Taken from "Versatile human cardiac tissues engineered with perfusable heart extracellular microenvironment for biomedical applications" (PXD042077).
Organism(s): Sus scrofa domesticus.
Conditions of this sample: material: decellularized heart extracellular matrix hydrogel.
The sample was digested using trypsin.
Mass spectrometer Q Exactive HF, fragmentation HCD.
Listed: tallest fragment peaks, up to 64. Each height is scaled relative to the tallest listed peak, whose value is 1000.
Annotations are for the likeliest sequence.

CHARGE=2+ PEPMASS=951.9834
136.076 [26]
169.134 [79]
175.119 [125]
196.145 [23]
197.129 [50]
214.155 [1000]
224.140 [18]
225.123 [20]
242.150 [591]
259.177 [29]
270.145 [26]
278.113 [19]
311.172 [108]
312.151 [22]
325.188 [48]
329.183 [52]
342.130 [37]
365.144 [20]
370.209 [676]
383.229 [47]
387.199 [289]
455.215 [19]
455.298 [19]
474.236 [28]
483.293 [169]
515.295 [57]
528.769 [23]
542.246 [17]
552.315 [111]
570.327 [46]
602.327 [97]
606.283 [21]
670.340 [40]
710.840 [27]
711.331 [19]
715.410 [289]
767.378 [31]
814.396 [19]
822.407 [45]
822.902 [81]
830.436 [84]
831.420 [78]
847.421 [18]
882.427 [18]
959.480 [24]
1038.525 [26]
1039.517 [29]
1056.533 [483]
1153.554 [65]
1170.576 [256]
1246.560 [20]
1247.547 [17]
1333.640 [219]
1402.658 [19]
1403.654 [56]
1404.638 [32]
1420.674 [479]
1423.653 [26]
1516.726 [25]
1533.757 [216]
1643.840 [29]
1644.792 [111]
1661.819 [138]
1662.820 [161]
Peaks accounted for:
y1 +R 175.119
y3 +PD 387.199
y4 +K 515.295
y5 +S 602.327
y6 +L 715.410
y7 +D 830.436
y8 +E 959.480
y9 +P 1056.533
y9²⁺ 528.769
y10 +N 1170.576
y11 +Y 1333.640
y12 +S 1420.674
y12²⁺ 710.840
y13 +I 1533.757
y13²⁺ 767.378
y14 +Q 1661.819
b2 +[+57.0215]-AI 242.150
b3 +Q 370.209
b4 +I 483.293
b5 +S 570.327
y9-H2O 1038.525
y10-NH3 1153.554
y12-H2O 1402.658
y12-NH3 1403.654
y13-NH3 1516.726
y14-NH3 1644.792
y14-H2O²⁺ 822.407
y14-NH3²⁺ 822.902
b2-H2O 224.140
b5-H2O 552.315
a2 214.155
a4 455.298
internal YN 278.113
internal QIS-H2O 311.172
internal QIS 329.183
internal PED 342.130
internal SYN 365.144
internal PEDL 455.215
internal PEDLS 542.246
internal PEDLSK 670.340
immonium Y 136.076
y14 iso1 1662.820
Leading candidate: [+57.0215]-AIQISYNPEDLSKPDR
Posterior probability: 0.70
Other possibilities: none